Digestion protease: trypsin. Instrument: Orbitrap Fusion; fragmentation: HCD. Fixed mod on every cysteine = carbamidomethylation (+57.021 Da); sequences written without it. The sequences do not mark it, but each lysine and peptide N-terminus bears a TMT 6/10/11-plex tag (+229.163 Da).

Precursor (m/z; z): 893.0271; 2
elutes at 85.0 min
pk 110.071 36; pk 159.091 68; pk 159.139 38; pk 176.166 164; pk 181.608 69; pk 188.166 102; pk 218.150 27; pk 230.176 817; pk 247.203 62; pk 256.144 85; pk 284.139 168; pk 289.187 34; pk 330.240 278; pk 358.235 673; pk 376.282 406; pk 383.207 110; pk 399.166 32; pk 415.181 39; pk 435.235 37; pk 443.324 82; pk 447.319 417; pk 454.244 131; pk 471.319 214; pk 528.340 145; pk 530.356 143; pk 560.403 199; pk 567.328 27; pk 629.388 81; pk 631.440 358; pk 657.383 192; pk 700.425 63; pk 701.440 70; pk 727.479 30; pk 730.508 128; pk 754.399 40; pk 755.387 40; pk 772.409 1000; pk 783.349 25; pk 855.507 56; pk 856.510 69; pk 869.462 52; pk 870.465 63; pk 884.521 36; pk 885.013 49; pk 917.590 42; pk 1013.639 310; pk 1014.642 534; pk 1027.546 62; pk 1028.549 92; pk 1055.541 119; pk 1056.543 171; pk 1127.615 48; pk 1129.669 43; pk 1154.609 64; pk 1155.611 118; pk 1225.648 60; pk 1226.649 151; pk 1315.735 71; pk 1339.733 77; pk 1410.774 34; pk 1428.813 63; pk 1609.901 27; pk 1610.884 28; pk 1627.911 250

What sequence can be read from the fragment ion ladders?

Precursor m/z = 893.0271, charge = 2+, neutral mass = 1784.040 Da.

The y ladder begins at 19.018 (water plus a proton) and is read from the C-terminus:
y1 376.282: +357.264 = K(+229.16)
y2 447.319: +71.037 = A
y3 560.403: +113.084 = L/I
y4 631.440: +71.037 = A
y5 730.508: +99.068 = V
y7 1013.639: +283.131 = possibly P + W
Going from the last y ion to the whole peptide (MH+): 771.41 = a gap that this step does not resolve

For the b series, read from the N-terminus and start from a proton (1.007):
b1 358.235: +357.228 = Q with the terminal +229.16
b2 471.319: +113.084 = L/I
b3 528.340: +57.021 = G
b4 657.383: +129.043 = E
b5 772.409: +115.026 = D
b6 869.462: +97.053 = P
b7 1055.541: +186.079 = W
b8 1154.609: +99.068 = V
b9 1225.648: +71.039 = A
Taking water and the last b ion from MH+ leaves 541.39 = a gap that this step does not resolve

This spectrum was matched to QLGEDPWVAIAK, which has a computed mass of 1784.024 Da. The masses do not tell L from I, so that choice is not read from the ladders.

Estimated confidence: firm
Assignments:
376.282 y1 +K
447.319 y2 +A
560.403 y3 +I
631.440 y4 +A
730.508 y5 +V
1013.639 y7 +PW
358.235 b1 +Q
471.319 b2 +L
528.340 b3 +G
657.383 b4 +E
772.409 b5 +D
869.462 b6 +P
1055.541 b7 +W
1154.609 b8 +V
1225.648 b9 +A
1410.774 y11-NH3
754.399 b5-H2O
755.387 b5-NH3
330.240 a1
443.324 a2
629.388 a4
1027.546 a7
884.521 p-NH3^2+
159.091 imm(W)